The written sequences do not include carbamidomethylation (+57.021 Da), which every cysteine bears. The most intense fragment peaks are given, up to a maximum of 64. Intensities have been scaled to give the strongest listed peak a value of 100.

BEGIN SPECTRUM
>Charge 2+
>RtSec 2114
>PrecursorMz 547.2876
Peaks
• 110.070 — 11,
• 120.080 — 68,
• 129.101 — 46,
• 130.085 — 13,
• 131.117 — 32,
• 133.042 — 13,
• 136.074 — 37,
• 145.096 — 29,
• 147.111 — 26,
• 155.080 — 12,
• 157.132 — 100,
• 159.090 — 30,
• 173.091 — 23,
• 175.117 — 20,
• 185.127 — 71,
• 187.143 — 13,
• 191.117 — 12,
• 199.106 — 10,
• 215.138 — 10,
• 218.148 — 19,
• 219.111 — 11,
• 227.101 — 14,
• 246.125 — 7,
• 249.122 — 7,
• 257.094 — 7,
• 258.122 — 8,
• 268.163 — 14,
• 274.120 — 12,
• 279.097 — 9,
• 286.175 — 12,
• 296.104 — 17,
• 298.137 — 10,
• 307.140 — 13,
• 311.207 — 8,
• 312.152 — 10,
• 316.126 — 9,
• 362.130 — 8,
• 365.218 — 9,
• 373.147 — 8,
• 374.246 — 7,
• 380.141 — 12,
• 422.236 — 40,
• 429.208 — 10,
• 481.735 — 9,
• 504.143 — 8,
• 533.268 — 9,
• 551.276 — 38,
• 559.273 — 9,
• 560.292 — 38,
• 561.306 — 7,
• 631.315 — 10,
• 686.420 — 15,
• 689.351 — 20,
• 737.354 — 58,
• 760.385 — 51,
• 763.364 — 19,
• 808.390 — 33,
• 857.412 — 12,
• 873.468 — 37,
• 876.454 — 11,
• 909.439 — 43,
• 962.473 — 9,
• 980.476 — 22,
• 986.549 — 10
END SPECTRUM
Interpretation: LATAWEGFAK
Confidence: 0.99
Competing matches: n/a
Formula: C52H76N12O14; Theoretical neutral mass: 1092.5604 Da; Precursor error: +0.2 ppm; Backbone bonds with an ion: 9 of 9; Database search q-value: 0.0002
Assignments: 120.080 is F immonium | 129.101 is y1-H2O | 130.085 is y1-NH3 | 145.096 is internal AT-CO | 147.111 is y1 | 155.080 is internal AT-H2O | 157.132 is a2 | 159.090 is W immonium | 173.091 is internal AT | 185.127 is b2 | 191.117 is internal FA-CO | 218.148 is y2 | 219.111 is internal FA | 258.122 is internal AW | 268.163 is b3-H2O | 286.175 is b3 | 316.126 is internal WE | 365.218 is y3 | 373.147 is internal WEG | 422.236 is y4 | 481.735 is y9-H2O++ | 533.268 is y5-H2O | 551.276 is y5 | 737.354 is y6 | 808.390 is y7 | 909.439 is y8 | 962.473 is y9-H2O | 980.476 is y9

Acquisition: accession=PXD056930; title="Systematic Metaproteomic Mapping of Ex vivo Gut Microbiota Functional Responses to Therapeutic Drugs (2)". The proteins were cleaved with trypsin. Run on Orbitrap Exploris 480, fragmented with HCD.